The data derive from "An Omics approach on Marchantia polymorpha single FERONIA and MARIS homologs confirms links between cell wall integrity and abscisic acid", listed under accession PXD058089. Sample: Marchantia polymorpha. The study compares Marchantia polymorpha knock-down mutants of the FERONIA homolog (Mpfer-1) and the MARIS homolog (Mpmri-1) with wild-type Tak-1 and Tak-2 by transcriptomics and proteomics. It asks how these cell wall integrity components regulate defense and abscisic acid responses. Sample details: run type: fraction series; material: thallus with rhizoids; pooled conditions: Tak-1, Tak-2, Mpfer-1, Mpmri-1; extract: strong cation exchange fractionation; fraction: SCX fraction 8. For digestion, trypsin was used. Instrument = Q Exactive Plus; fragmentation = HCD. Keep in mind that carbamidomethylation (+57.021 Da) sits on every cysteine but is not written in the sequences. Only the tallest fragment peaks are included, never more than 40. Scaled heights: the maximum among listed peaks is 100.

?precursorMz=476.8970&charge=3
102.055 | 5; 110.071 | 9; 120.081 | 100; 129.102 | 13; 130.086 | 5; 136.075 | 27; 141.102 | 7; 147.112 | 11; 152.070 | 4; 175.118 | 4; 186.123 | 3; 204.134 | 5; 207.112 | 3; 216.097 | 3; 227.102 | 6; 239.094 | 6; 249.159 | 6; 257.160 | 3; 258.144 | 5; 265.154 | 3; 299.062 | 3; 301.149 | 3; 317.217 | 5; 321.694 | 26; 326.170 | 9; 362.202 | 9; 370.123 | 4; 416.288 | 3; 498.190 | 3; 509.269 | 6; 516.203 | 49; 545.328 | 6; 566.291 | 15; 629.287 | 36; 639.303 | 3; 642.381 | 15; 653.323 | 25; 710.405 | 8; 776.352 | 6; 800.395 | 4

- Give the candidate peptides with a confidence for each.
  * ERDDIFSGFSQK - 99%

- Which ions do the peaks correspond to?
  [(102.055, "a1"), (120.081, "imm. F"), (129.102, "y1-H2O"), (130.086, "y1-NH3"), (147.112, "y1"), (216.097, "int. SQ"), (257.160, "y2-H2O"), (258.144, "y2-NH3"), (362.202, "y3"), (498.190, "b4-H2O"), (509.269, "y4"), (516.203, "b4"), (566.291, "y5"), (629.287, "b5"), (653.323, "y6"), (776.352, "b6"), (800.395, "y7")]

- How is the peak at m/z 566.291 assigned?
  m/z 566.291 is due to y5, that is, the last 5 residues (GFSQK), charge 1+.

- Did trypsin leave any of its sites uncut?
  missed=1; after R2.

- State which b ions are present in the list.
  b4, b5 and b6.

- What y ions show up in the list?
  y1, y3, y4, y5, y6 and y7.